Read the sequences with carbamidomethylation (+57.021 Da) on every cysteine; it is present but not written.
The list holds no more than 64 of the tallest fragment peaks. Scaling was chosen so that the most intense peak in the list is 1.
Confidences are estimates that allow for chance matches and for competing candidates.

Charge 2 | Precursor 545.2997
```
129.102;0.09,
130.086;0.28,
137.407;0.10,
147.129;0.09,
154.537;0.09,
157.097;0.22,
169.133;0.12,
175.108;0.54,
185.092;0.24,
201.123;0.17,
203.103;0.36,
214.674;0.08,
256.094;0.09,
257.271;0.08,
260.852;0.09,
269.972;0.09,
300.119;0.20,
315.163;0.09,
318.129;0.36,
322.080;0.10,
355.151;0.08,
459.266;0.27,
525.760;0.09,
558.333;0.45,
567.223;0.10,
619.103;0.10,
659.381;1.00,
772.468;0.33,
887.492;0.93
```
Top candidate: TTDLTVNIGR
Estimated probability: 99%
Modifications: none
Elemental formula: C45H80N14O17
Theoretical neutral mass: 1088.5826 Da
Precursor mass error: +2.1 ppm
Intensity explained: 72%
Backbone bonds with an ion: 5 of 9
Measured neutral mass: 1088.585 Da
Residues the ladder does not order: N7-R10
Fragment assignments:
mz,ion
175.108,a2
185.092,b2-H2O
201.123,int(TV)
203.103,b2
300.119,b3-H2O
315.163,int(TVN)
318.129,b3
459.266,y4
558.333,y5
659.381,y6
772.468,y7
887.492,y8

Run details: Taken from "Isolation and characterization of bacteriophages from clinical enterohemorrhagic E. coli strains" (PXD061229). The sample: organism: Escherichia phage; strain: phi315; material: CsCl-purified phage particles; shiga toxin gene: absent. The proteins were cleaved with trypsin. The fragmentation method was HCD, and the measurements were made on Orbitrap Fusion Lumos.